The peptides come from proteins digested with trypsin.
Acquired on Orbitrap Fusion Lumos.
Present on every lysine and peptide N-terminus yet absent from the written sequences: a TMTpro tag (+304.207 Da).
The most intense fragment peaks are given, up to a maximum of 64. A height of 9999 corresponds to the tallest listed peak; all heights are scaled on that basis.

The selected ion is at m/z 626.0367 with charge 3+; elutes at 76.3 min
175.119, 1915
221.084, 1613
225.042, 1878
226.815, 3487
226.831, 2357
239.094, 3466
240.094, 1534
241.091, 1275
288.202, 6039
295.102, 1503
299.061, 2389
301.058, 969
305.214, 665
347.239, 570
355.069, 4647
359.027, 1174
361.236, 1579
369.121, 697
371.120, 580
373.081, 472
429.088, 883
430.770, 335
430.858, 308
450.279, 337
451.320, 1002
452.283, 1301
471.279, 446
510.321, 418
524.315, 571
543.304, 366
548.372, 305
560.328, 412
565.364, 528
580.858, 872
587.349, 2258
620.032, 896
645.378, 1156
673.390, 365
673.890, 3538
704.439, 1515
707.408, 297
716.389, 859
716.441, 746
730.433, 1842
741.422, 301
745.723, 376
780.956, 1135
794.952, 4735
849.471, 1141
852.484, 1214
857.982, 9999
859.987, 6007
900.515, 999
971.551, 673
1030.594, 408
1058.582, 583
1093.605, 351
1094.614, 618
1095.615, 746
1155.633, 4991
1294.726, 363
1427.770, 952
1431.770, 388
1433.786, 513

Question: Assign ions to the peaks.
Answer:
| m/z | ion |
|---|---|
| 175.119 | y(1) |
| 288.202 | y(2) |
| 305.214 | whole tag |
| 361.236 | b(3)^2 |
| 452.283 | b(1) |
| 524.315 | b(7)^2 |
| 565.364 | b(2) |
| 580.858 | b(8)^2 |
| 587.349 | y(5) |
| 620.032 | p-H2O^3 |
| 645.378 | b(9)^2 |
| 673.890 | b(10)^2 |
| 704.439 | b(3)-NH3 |
| 716.389 | y(6) |
| 730.433 | b(11)^2 |
| 794.952 | b(12)^2 |
| 900.515 | y(8) |
| 971.551 | y(9) |
| 1030.594 | b(7)-NH3 |
| 1058.582 | y(10) |
| 1155.633 | y(11) |

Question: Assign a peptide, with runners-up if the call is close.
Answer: FLRPSAAIEGIEIR (99%)

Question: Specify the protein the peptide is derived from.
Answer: Translocation and assembly module TamB C-terminal domain-containing protein (Bd2494, Q6MKB2), residues 59 to 72.